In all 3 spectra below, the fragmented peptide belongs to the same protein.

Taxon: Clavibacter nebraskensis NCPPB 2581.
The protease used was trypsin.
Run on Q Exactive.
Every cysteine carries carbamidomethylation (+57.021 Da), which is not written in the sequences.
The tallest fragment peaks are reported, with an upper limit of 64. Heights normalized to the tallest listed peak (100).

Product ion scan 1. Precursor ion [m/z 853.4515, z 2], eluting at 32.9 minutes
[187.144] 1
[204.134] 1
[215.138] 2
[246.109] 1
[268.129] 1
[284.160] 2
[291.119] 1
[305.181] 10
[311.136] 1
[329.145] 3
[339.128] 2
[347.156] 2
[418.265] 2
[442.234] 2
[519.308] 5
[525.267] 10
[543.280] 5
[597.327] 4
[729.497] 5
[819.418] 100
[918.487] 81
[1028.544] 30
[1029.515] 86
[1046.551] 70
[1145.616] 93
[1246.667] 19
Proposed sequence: LTSGTTVQVGDQTITGK, firm
Matched peaks: 204.13 y2 +GK; 305.18 y3 +T; 418.27 y4 +I; 519.31 y5 +T; 819.42 y8 +GDQ; 918.49 y9 +V; 1046.55 y10 +Q; 1145.62 y11 +V; 1246.67 y12 +T; 215.14 b2 +LT; 1028.54 y10-H2O; 1029.52 y10-NH3; 284.16 b3-H2O; 442.23 b5-H2O; 543.28 b6-H2O; 187.14 a2; 246.11 internal-TSG; 347.16 internal-TSGT

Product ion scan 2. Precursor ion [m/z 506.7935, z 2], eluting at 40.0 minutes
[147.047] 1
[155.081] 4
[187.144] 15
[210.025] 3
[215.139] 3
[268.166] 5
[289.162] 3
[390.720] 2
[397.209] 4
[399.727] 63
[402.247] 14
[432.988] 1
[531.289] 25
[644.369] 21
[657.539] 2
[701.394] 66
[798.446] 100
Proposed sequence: TLPGLEIGGR, firm
Matched peaks: 289.16 y3 +GGR; 402.25 y4 +I; 531.29 y5 +E; 644.37 y6 +L; 701.39 y7 +G; 798.45 y8 +P; 399.73 y8++; 215.14 b2 +TL; 390.72 y8-H2O++; 187.14 a2; 155.08 internal-PG; 268.17 internal-LPG; 397.21 internal-PGLE

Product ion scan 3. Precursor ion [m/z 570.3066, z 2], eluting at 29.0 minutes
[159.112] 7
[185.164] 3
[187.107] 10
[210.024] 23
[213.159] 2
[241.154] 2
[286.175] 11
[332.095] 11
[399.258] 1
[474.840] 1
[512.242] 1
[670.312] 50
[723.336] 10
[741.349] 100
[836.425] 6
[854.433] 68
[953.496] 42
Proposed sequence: SVVLATGSYSR, firm
Matched peaks: 512.24 y4; 670.31 y6 +TG; 741.35 y7 +A; 854.43 y8 +L; 953.50 y9 +V; 187.11 b2 +SV; 286.18 b3 +V; 399.26 b4 +L; 723.34 y7-H2O; 836.43 y8-H2O; 159.11 a2; 185.16 internal-VL-CO; 213.16 internal-VL

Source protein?
Dihydrolipoyl dehydrogenase (lpdB, A0AAI8ZII5).

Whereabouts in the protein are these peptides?
LTSGTTVQVGDQTITGK (117-133), SVVLATGSYSR (134-144), TLPGLEIGGR (145-154).

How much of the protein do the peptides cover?
The coverage comes to 38 of 457 residues, or 8%.